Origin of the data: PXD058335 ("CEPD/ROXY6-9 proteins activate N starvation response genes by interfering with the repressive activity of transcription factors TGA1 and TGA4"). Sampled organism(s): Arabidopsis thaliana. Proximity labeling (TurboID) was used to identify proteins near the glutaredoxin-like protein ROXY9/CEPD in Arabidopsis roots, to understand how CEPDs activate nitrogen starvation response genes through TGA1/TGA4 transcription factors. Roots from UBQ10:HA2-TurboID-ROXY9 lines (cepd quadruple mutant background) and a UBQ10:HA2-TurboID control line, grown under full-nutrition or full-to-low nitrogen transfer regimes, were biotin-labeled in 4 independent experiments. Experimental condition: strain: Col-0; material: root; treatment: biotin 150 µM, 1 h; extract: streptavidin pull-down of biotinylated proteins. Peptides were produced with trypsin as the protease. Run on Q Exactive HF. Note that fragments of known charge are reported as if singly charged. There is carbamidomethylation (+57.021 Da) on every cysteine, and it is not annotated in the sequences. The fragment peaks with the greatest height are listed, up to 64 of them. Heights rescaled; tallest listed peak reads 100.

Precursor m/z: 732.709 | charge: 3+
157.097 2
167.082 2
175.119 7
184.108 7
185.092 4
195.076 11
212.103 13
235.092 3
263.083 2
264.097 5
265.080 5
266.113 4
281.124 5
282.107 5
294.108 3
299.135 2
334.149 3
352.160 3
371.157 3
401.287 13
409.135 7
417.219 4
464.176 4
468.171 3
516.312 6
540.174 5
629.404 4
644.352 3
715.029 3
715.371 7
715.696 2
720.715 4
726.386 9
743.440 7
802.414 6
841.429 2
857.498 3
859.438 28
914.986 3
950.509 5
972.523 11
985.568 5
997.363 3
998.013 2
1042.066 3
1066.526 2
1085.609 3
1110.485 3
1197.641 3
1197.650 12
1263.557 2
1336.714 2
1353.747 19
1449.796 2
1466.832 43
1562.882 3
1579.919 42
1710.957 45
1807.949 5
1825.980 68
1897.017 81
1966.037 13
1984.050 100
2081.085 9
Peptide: NPSADMLLRPDELNLDLIR isolated at M+1 (confidence 85%); anything else (confidence 15%)
Calculated monoisotopic mass: 2194.1416 Da | Matched intensity: 78% | Bond coverage: 14 of 18 | Observed mass: 2195.105 Da (M+1 peak)
Peak annotations:
157.097 → int PS-CO
167.082 → int PS-H2O
175.119 → y1
184.108 → a2
185.092 → int PS
195.076 → b2-NH3
212.103 → b2
281.124 → b3-H2O
282.107 → b3-NH3
299.135 → b3
352.160 → b4-H2O
371.157 → int PSAD
401.287 → y3
468.171 → b5-NH3
516.312 → y4
629.404 → y5
726.386 → precursor-H2O³⁺
743.440 → y6
985.568 → y8
1197.650 → y10
1336.714 → y11-NH3
1353.747 → y11
1449.796 → y12-NH3
1466.832 → y12
1562.882 → y13-NH3
1579.919 → y13
1710.957 → y14
1825.980 → y15
1897.017 → y16
1966.037 → y17-H2O
1984.050 → y17